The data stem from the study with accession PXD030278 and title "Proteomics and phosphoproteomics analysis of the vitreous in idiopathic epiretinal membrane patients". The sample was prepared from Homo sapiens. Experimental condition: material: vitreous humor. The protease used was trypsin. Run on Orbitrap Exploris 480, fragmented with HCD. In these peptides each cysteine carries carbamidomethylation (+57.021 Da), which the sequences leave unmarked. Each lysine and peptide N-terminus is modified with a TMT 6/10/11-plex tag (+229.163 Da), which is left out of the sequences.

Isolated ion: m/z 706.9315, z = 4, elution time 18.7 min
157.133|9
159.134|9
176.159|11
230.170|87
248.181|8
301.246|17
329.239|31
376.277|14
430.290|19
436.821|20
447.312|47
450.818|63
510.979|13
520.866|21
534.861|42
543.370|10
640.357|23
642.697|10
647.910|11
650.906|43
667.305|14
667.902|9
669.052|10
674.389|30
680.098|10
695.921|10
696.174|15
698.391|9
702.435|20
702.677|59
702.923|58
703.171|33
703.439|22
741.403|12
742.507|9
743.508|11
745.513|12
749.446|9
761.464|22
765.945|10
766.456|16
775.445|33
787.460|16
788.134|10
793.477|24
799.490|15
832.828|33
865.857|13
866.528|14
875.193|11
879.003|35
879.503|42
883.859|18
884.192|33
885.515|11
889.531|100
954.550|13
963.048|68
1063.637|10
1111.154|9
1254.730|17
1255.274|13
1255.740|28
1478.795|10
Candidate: VTIKPAPETEKRPQDAK
Estimated confidence: 99%
Modifications: only the fixed ones
Formula: C115[13C]16H222N28[15N]4O35
Theoretical neutral mass: 2823.6994 Da
Share of listed intensity explained: 57%
Protein match: Complement C3 (C3, P01024)
Position in protein: 1365-1381
Species: Homo sapiens
Neutral mass: 2823.697 Da
Order taken from the database: P5-A6, P7-E8, T9-E10, K11-R12, P13-D15
Assigned peaks:
intact tag	230.170
a1	301.246
b1	329.239
y1	376.277
b2	430.290
y2	447.312
b4²⁺	450.818
y9³⁺	510.979
b6²⁺	534.861
b3	543.370
b8²⁺	647.910
y7²⁺	650.906
b12³⁺	680.098
prec-H2O⁴⁺	702.435
prec-NH3⁴⁺	702.677
prec-NH3⁴⁺ 13C	702.923
prec-NH3⁴⁺ 13C2	703.171
y14³⁺	761.464
y9²⁺	765.945
y5	787.460
b15³⁺	793.477
y16³⁺	832.828
y11²⁺	879.003
y11²⁺ 13C	879.503
y13-NH3²⁺	954.550
y13²⁺	963.048